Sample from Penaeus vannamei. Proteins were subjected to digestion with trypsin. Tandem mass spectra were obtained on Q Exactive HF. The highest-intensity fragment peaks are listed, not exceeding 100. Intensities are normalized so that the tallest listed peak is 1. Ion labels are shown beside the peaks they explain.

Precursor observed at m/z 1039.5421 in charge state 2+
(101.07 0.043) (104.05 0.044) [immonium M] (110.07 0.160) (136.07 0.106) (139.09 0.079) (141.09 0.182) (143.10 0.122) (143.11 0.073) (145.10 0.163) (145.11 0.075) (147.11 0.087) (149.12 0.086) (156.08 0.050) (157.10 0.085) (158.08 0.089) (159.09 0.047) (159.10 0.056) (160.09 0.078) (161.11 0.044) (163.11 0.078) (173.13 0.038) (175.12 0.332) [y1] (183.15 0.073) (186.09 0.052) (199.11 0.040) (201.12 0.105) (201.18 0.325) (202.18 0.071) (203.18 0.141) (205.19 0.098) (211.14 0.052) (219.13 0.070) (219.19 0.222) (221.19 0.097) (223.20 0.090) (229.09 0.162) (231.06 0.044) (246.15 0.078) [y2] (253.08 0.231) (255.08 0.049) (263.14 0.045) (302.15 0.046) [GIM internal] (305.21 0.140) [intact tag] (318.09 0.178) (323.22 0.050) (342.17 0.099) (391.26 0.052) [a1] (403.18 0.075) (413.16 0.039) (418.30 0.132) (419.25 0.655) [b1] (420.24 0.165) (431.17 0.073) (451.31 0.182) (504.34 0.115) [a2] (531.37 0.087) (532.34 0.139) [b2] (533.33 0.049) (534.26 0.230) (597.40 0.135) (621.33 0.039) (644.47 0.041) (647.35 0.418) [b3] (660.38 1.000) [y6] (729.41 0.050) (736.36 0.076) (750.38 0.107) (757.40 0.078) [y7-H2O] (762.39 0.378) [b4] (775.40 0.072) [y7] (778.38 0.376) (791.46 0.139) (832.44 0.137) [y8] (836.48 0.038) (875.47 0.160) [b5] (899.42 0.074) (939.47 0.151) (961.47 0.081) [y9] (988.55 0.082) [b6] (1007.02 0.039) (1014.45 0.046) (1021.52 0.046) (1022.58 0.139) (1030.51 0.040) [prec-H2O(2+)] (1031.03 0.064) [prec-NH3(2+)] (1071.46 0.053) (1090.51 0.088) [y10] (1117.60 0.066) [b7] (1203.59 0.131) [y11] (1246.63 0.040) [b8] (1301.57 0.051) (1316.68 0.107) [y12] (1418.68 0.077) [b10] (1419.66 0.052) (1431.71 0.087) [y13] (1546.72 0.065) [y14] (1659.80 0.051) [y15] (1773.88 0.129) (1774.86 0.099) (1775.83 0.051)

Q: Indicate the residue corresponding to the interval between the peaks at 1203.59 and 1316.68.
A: The distance between the peaks is 113.09, which fits the residue mass of leucine or isoleucine (L/I), 113.08.

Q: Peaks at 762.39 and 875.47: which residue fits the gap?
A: Observed 113.08, residue mass 113.08, matched to leucine or isoleucine (L/I).

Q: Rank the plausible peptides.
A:
1. [+304.2054]-NIDDIIEEGDGIMIAR [high]

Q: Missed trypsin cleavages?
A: No, none.

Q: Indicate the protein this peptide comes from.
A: Pyruvate kinase (B6RHH5), residues 270 to 285 (not unique: other genes encoding it, 4).